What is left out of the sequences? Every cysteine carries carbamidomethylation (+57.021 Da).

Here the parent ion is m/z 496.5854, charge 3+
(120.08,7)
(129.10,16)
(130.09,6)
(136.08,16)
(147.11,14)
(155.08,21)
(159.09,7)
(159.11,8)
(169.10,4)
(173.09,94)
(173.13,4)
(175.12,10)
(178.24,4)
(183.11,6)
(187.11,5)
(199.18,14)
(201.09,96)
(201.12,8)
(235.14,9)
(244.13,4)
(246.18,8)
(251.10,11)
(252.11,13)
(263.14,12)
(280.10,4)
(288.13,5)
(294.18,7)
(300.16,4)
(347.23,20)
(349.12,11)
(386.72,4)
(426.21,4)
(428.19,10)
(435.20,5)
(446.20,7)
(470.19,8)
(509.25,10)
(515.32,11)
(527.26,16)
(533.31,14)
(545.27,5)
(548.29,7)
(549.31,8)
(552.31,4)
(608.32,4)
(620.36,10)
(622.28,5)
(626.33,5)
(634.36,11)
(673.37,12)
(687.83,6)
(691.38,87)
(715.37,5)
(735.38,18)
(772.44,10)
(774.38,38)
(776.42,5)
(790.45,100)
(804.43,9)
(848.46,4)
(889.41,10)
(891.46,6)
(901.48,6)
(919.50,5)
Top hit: ILEDKDPELMER
P(correct): 90%
Lower-ranked matches: none found
Formula: C63H106N16O23S | Calculated mass: 1486.7337 Da | Precursor mass error: +0.4 ppm | Explained intensity: 11% | Backbone bonds with an ion: 7 of 11 | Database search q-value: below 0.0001 | Neutral mass: 1486.734 Da
Explained peaks: 175.12 y1; 199.18 a2; 435.20 y3; 509.25 y8++; 548.29 y4; 687.83 y11++; 774.38 y6; 889.41 y7

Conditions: Biological source: Moorella thermoacetica ATCC 39073. Recorded for this sample: strain: ATCC 39073. The peptides come from proteins digested with trypsin. The instrument was Orbitrap Fusion Lumos, and the fragmentation method was HCD.